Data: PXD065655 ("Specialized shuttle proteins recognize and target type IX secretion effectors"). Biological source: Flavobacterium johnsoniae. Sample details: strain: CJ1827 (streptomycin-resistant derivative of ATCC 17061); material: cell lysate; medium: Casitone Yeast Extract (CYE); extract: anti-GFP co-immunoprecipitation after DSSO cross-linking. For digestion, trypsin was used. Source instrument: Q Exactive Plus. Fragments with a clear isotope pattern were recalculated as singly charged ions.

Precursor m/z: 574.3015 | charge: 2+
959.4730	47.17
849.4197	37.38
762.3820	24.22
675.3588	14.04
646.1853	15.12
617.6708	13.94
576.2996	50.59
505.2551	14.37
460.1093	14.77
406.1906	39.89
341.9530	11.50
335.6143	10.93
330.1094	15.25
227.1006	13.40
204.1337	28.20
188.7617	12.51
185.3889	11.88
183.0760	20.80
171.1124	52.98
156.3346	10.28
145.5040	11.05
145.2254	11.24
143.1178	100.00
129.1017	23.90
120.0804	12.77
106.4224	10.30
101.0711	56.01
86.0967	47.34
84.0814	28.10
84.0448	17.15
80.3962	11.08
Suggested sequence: GIQSSVAVSDGK (very strong)
Mods: none; Chemical formula: C47H82N14O19; Share of listed intensity explained: 74%; Backbone bonds with an ion: 8 of 11; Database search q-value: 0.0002; Source protein: Outer membrane protein assembly factor BamB, contains PQQ-like beta-propeller repeat (SAMN05444388_11420, A0A1M5UJD1); Position in protein: 250-261; Taxon: Flavobacterium johnsoniae; Precursor neutral mass: 1146.588 Da; Order not shown by the fragments: G1-I2, S9-D10, G11-K12
Fragment annotation:
* 84.0448 = imm. Q-NH3
* 84.0814 = imm. K-NH3
* 86.0967 = imm. L/I
* 101.0711 = imm. Q
* 129.1017 = y1-H2O
* 143.1178 = a2
* 171.1124 = b2
* 204.1337 = y2
* 406.1906 = y4
* 505.2551 = y5
* 576.2996 = y6
* 675.3588 = y7
* 762.3820 = y8
* 849.4197 = y9
* 959.4730 = y10-H2O